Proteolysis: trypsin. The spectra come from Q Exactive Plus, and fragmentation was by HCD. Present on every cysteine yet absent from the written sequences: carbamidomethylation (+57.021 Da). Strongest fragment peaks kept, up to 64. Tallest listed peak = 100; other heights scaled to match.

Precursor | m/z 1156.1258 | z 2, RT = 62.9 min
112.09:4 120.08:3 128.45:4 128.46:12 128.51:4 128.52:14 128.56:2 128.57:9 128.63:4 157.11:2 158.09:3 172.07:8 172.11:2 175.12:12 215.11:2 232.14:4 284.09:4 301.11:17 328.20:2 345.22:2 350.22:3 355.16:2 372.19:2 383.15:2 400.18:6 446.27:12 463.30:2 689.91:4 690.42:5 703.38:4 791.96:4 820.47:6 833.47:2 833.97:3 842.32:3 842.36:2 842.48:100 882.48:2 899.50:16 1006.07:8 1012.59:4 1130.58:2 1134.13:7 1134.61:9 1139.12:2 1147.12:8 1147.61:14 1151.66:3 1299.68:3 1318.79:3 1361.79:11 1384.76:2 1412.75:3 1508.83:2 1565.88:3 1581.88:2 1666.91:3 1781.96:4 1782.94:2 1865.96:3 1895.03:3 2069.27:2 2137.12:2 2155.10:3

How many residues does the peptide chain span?
Number of residues: 22.

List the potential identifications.
GNEVLDTGFPIRIPVGAETLGR (prob. 99%)

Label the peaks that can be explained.
y16^2: 842.48
b3: 301.11
y9: 899.50
precursor-NH3^2: 1147.61
y4: 446.27
y1: 175.12
y13-NH3: 1361.79
precursor-H2O^2: 1147.12
y19^2: 1006.07
b2: 172.07
b4: 400.18
y13^2 isotope: 690.42
y10: 1012.59
y7: 703.38
y17-NH3: 1781.96
b3-NH3: 284.09
y13^2: 689.91
y15^2: 791.96
y2: 232.14
Imm-R-NH3: 112.09
b13: 1412.75
y16-NH3^2: 833.97
b18: 1865.96
Imm-F: 120.08
y18-NH3: 1895.03
y15-NH3: 1565.88
y16-NH3: 1666.91
y1-NH3: 158.09
b12: 1299.68
y11-NH3: 1151.66
y1-H2O: 157.11
y3: 345.22
b21: 2137.12
y3-NH3: 328.20
b4-NH3: 383.15
y16-H2O^2: 833.47
y2-NH3: 215.11
a13: 1384.76
y9-NH3: 882.48